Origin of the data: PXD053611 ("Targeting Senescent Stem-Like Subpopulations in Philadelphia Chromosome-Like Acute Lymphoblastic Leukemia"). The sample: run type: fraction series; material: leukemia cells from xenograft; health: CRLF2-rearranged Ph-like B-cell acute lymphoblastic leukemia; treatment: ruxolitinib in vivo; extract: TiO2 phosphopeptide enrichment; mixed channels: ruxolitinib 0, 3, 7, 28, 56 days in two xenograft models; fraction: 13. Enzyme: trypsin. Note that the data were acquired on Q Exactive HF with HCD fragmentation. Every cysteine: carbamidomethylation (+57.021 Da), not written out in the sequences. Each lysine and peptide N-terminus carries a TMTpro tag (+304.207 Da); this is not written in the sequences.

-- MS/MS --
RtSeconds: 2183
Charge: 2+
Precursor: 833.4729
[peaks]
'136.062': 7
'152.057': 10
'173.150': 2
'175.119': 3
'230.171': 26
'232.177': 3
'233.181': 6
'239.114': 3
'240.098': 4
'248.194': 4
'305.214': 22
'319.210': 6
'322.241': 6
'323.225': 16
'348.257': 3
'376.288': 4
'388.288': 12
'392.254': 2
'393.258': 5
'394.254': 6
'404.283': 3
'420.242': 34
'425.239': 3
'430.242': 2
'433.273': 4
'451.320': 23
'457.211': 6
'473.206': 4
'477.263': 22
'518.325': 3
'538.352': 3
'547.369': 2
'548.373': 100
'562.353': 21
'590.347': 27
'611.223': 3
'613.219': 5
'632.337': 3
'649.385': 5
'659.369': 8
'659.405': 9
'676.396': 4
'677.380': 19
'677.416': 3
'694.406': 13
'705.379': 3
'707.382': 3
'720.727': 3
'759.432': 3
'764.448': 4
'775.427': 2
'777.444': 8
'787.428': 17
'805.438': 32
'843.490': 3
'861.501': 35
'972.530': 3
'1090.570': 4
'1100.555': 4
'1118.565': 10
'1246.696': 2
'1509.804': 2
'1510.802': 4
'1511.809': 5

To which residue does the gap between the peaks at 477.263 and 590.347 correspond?
They sit 113.084 apart, and that matches leucine or isoleucine (L/I) (residue mass 113.084).

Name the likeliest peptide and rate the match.
DGLSQPSEPK (prob. 0.99)

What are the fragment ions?
548.373 y2 | 861.501 y5 | 420.242 b1 | 805.438 b5 | 590.347 b3 | 451.320 y1 | 305.214 whole tag | 477.263 b2 | 562.353 a3 | 677.380 b4 | 787.428 b5-H2O | 1118.565 b8 | 659.405 y3-H2O | 777.444 a5 | 659.369 b4-H2O | 649.385 a4 | 764.448 y4 | 1090.570 a8 | 1100.555 b8-H2O | 843.490 y5-H2O | 677.416 y3 | 972.530 y6-NH3 | 1246.696 y9

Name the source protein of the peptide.
Nucleolar RNA helicase 2 (Ddx21, Q9JIK5), residues 223 to 232.

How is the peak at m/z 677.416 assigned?
The signal at m/z 677.416 is annotated y3: the last 3 residues (EPK), charge 1+.

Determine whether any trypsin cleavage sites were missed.
None present.

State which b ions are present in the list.
b1, b2, b3, b4, b5 and b8.